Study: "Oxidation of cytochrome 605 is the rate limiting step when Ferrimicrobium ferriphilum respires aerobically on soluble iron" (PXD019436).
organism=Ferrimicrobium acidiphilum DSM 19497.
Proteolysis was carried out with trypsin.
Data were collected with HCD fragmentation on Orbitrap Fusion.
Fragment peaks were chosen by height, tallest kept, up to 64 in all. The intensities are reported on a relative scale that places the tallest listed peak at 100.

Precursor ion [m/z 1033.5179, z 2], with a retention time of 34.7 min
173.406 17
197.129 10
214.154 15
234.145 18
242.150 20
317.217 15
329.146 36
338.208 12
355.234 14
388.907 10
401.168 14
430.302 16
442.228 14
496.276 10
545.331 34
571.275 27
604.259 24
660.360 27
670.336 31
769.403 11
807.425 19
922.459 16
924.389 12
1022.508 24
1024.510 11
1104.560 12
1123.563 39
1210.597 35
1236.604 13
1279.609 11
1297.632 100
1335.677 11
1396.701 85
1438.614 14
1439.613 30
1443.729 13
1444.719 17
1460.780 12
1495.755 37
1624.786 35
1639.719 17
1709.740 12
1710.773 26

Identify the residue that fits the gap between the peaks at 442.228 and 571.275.
The peaks are 129.047 apart, matching glutamate (E) with residue mass 129.043.

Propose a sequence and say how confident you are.
1) AEQIEVVSSTSQFN[Deamidated]DIGIK (prob. 99%)

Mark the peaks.
- 1297.632: y12
- 1396.701: y13
- 1123.563: y10
- 1495.755: y14
- 329.146: b3
- 1210.597: y11
- 1624.786: y15
- 545.331: y5
- 670.336: b6
- 571.275: b5
- 660.360: y6
- 1022.508: y9
- 242.150: int(QI)
- 807.425: y7
- 430.302: y4
- 317.217: y3
- 214.154: int(QI-CO)
- 401.168: int(N[Deamidated]DIG)
- 442.228: b4
- 769.403: b7
- 1279.609: y12-H2O
- 1024.510: p-H2O^2

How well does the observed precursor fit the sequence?
Theoretical m/z = 1033.5180, thus error = -0.1 ppm.